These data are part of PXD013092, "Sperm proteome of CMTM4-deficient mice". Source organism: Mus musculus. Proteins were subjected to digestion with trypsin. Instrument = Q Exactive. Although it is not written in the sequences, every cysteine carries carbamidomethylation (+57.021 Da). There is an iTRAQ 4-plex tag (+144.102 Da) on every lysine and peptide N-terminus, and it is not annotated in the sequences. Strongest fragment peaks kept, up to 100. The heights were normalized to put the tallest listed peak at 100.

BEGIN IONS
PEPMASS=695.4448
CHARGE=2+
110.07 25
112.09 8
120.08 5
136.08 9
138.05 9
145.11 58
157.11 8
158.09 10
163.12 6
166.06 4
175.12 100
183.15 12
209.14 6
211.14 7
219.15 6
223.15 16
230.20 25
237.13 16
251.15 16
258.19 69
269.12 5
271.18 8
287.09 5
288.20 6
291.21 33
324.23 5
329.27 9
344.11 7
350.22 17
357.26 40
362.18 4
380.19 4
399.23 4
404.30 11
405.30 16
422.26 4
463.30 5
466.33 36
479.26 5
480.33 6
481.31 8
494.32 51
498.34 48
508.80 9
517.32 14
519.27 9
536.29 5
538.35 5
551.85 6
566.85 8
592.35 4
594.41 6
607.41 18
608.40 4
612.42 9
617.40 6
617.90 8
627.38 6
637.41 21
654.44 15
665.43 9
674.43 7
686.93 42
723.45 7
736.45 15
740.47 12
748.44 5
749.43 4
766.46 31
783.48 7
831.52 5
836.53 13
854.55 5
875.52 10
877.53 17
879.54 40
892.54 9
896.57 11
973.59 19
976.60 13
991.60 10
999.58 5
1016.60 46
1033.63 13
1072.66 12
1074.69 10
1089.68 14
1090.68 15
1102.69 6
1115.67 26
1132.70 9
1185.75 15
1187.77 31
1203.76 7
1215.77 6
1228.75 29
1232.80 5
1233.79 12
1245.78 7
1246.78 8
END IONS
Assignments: 175.12 y1 +R, 288.20 y2 +L, 498.34 y4 +PI, 654.44 y5 +R, 783.48 y6 +E, 896.57 y7 +I, 1033.63 y8 +H, 517.32 y8²⁺, 1132.70 y9 +V, 566.85 y9²⁺, 258.19 b1 +L, 357.26 b2 +V, 494.32 b3 +H, 607.41 b4 +I, 736.45 b5 +E, 892.54 b6 +R, 1102.69 b8 +PI, 551.85 b8²⁺, 1215.77 b9 +L, 157.11 y1-H2O, 158.09 y1-NH3, 271.18 y2-NH3, 480.33 y4-H2O, 481.31 y4-NH3, 637.41 y5-NH3, 766.46 y6-NH3, 879.54 y7-NH3, 1016.60 y8-NH3, 508.80 y8-NH3²⁺, 1115.67 y9-NH3, 875.52 b6-NH3, 230.20 a1, 329.27 a2, 466.33 a3, 1074.69 a8, 1187.77 a9, 686.93 prec-NH3²⁺, 183.15 internal PI-CO, 209.14 internal VH-CO, 211.14 internal PI, 223.15 internal HI-CO, 237.13 internal VH, 251.15 internal HI, 324.23 internal PIL, 350.22 internal VHI, 362.18 internal HIE-H2O, 380.19 internal HIE, 399.23 internal IER, 479.26 internal VHIE, 536.29 internal HIER, 110.07 imm. H, 112.09 imm. R-NH3, 145.11 intact tag
Call: LVHIERPILR, very strong
Mods: only the fixed ones; Molecular formula: C61[13C]3H112N19[15N]O14; Monoisotopic mass: 1388.8738 Da; Error: +0.9 ppm; Share of listed intensity explained: 70%; Backbone bonds with an ion: 8 of 9; Observed mass: 1388.875 Da